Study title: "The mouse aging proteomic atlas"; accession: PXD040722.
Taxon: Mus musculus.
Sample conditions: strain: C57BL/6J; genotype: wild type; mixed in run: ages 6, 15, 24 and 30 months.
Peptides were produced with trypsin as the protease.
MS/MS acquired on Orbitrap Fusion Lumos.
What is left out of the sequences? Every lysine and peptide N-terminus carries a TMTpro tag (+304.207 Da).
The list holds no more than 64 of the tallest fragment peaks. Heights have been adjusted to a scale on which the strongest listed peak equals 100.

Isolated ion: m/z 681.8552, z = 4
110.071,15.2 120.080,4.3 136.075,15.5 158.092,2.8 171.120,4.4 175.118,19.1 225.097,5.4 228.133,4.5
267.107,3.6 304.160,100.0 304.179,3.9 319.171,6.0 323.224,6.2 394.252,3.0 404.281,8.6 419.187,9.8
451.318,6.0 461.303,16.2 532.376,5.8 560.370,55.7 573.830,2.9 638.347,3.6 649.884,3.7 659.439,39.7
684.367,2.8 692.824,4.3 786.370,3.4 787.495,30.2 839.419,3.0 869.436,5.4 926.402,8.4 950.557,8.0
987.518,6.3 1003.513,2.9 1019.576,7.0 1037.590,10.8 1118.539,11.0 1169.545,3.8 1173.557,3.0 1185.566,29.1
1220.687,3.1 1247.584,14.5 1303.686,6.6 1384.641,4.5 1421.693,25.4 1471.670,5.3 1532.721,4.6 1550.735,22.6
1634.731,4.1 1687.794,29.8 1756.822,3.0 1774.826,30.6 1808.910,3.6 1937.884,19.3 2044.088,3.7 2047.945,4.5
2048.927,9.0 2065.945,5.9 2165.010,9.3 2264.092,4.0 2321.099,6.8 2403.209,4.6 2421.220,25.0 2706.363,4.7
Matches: {"VGVVQYSHEGTFEAIRLDDER": "very strong, 99%"}
Elemental formula: C113[13C]7H187N31[15N]2O39
Intensity explained: 80%
Bond coverage: 14 of 20
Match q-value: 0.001
Source protein: Collagen alpha-2(VI) chain (Col6a2, Q02788)
Position in protein: 675-695
Species: Mus musculus
Neutral mass: 2723.392 Da
Explained peaks: 175.118 (y1); 304.160 (y2); 419.187 (y3); 987.518 (y8); 1421.693 (y12); 1550.735 (y13); 1687.794 (y14); 1774.826 (y15); 1937.884 (y16); 2065.945 (y17); 2165.010 (y18); 2264.092 (y19); 2321.099 (y20); 404.281 (b1); 461.303 (b2); 560.370 (b3); 659.439 (b4); 787.495 (b5); 950.557 (b6); 1037.590 (b7); 1303.686 (b9); 869.436 (b13^2); 1808.910 (b14); 2421.220 (b19); 158.092 (y1-NH3); 786.370 (y6-NH3); 1532.721 (y13-H2O); 1756.822 (y15-H2O); 2047.945 (y17-H2O); 2048.927 (y17-NH3); 1019.576 (b7-H2O); 2403.209 (b19-H2O); 532.376 (a3); 225.097 (internal SH); 228.133 (internal VQ); 267.107 (internal HE); 110.071 (imm H); 120.080 (imm F); 136.075 (imm Y)